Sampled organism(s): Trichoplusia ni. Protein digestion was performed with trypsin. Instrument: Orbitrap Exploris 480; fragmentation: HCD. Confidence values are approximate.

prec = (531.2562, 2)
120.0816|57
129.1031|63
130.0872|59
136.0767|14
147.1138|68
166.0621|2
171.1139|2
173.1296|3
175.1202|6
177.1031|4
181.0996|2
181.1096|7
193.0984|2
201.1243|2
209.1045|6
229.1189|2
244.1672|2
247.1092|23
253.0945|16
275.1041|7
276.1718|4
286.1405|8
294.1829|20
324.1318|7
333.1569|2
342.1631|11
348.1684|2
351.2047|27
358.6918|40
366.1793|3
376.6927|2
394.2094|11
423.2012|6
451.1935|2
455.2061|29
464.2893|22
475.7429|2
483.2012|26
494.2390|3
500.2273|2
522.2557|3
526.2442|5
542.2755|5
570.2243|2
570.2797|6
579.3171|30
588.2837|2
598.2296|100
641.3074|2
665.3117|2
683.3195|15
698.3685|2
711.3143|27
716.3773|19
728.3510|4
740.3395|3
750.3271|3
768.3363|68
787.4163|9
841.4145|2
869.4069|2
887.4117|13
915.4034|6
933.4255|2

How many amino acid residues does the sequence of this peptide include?
A total of 9 residues.

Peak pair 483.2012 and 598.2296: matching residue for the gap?
Spacing 115.0284 -> aspartate (D), residue mass 115.0269.

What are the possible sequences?
(-18.01)-EYAHDIGFK
Probability: 90%

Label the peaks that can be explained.
598.23 is b5+ | 768.34 is b7+ | 147.11 is y1+ | 129.10 is y1-H2O+ | 130.09 is y1-NH3+ | 120.08 is immonium F | 358.69 is y6++ | 579.32 is y5+ | 455.21 is a4+ | 711.31 is b6+ | 351.20 is y3+ | 483.20 is b4+ | 247.11 is a2+ | 464.29 is y4+ | 294.18 is y2+ | 716.38 is y6+ | 253.09 is internal-HD | 683.32 is a6+ | 136.08 is immonium Y | 887.41 is a8+ | 394.21 is y7++ | 787.42 is y7+ | 286.14 is internal-DIG | 324.13 is internal-AHD | 181.11 is internal-AH-CO | 275.10 is b2+ | 423.20 is internal-HDIG | 915.40 is b8+ | 209.10 is internal-AH | 276.17 is y2-H2O+ | 750.33 is b7-H2O+ | 740.34 is a7+ | 522.26 is prec-H2O++ | 366.18 is internal-HDI | 698.37 is y6-H2O+ | 201.12 is internal-DI-CO | 475.74 is y8++ | 171.11 is internal-IG | 229.12 is internal-DI

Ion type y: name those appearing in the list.
y1, y2, y3, y4, y5, y6, y7 and y8.

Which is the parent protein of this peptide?
Small ribosomal subunit protein uS14 (LOC113504907, A0A7E5WRE7), residues 45 to 53.

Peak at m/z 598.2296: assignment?
The signal at m/z 598.2296 is annotated b5+: the first 5 residues (EYAHD), charge 1+.